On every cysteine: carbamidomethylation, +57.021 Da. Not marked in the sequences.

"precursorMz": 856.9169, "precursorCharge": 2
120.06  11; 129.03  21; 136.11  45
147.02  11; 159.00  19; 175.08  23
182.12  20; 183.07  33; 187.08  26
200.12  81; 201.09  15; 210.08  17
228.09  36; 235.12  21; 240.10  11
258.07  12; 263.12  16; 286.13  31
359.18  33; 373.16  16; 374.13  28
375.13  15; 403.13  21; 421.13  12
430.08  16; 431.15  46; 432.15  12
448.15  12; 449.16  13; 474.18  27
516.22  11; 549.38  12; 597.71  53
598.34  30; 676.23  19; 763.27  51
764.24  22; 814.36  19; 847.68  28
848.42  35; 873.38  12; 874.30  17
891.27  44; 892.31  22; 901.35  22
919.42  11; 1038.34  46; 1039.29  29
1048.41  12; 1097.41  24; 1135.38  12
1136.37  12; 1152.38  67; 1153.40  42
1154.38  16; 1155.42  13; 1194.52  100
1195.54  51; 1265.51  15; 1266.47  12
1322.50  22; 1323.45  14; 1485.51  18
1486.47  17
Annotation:
m/z 175.08: y1+ +R
m/z 359.18: y3+ +AI
m/z 474.18: y4+ +D
m/z 676.23: y6+ +SD
m/z 763.27: y7+ +S
m/z 891.27: y8+ +Q
m/z 1038.34: y9+ +F
m/z 1152.38: y10+ +N
m/z 1265.51: y11+ +L
m/z 1322.50: y12+ +G
m/z 1485.51: y13+ +Y
m/z 228.09: b2+ +QV
m/z 448.15: b4+ +YG
m/z 874.30: y8-NH3+
m/z 1135.38: y10-NH3+
m/z 210.08: b2-H2O+
m/z 373.16: b3-H2O+
m/z 374.13: b3-NH3+
m/z 430.08: b4-H2O+
m/z 431.15: b4-NH3+
m/z 200.12: a2+
m/z 847.68: p-H2O++
m/z 120.06: imm(F)
m/z 136.11: imm(Y)
m/z 432.15: b4-NH3+ iso1
m/z 764.24: y7+ iso1
m/z 892.31: y8+ iso1
m/z 1039.29: y9+ iso1
m/z 1153.40: y10+ iso1
m/z 1266.47: y11+ iso1
m/z 1323.45: y12+ iso1
m/z 1486.47: y13+ iso1
Best candidate: QVYGLNFQSSDDAIR (confidence 99%)
Modified residues: none
Formula: C74H113N21O26
Calculated monoisotopic mass: 1711.8166 Da
Error: +1.6 ppm
Bonds covered: 11 of 14
Protein match: WH1 domain-containing protein (A0A913Y6Y7)
Position in protein: 85-99
Species: Exaiptasia diaphana
Order taken from the database: Q1-V2, S10-D11, A13-I14

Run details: Source species: Exaiptasia diaphana. The sample: material: host tissue fraction (symbionts removed). Digestion was done with trypsin. Peptides were fragmented with HCD and the spectra were recorded on Orbitrap Fusion Lumos. Fragment m/z values are accurate only to about 0.5.